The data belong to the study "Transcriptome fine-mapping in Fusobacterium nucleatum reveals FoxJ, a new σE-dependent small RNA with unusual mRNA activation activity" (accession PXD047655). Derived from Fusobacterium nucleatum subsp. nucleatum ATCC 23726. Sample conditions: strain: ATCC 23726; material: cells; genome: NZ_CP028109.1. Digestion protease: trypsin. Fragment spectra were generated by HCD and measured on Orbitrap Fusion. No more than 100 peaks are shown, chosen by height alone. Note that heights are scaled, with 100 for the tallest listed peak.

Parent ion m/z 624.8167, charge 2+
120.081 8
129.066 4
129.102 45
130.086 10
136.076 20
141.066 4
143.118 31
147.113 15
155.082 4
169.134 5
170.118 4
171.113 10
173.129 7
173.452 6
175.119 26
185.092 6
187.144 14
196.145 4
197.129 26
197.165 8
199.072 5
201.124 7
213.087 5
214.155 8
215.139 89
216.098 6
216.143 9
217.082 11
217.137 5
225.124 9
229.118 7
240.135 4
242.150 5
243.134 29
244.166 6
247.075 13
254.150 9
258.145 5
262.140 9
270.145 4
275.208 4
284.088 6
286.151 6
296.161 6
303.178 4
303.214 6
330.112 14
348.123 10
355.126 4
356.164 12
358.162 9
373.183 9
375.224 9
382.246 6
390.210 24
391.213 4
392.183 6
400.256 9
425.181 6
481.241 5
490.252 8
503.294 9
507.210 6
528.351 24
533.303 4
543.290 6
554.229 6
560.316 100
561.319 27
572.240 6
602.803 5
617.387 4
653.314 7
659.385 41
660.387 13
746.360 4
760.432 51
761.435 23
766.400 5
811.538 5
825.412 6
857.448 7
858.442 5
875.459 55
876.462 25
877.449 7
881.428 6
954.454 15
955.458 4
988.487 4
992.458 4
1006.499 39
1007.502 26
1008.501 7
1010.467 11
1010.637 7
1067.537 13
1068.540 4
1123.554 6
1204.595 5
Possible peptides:
- ELMDTVGLSQR - very strong
Monoisotopic mass: 1247.6180 Da
Precursor error: +0.7 ppm
Bond coverage: 9 of 10
From protein: ABC transporter, ATP-binding protein (oppF4, D5RBU9)
Position in protein: 131-141
Protein's organism: Fusobacterium nucleatum
Order taken from the database: E1-L2
Peak annotations:
  143.118 internal-GL-CO
  171.113 internal-GL
  173.129 internal-TV-CO
  175.119 y1
  199.072 internal-DT-H2O
  201.124 internal-TV
  215.139 a2
  216.098 internal-SQ
  216.143 a2 iso1
  217.082 internal-DT
  225.124 b2-H2O
  240.135 internal-TVG-H2O
  243.134 b2
  247.075 internal-MD
  258.145 internal-TVG
  286.151 y2-NH3
  303.178 y2
  330.112 internal-MDT-H2O
  348.123 internal-MDT
  356.164 b3-H2O
  373.183 y3-NH3
  390.210 y3
  391.213 y3 iso1
  503.294 y4
  543.290 y5-NH3
  560.316 y5
  561.319 y5 iso1
  572.240 b5-H2O
  659.385 y6
  660.387 y6 iso1
  760.432 y7
  761.435 y7 iso1
  857.448 y8-H2O
  875.459 y8
  876.462 y8 iso1
  988.487 y9-H2O
  1006.499 y9
  1007.502 y9 iso1
  1008.501 y9 iso2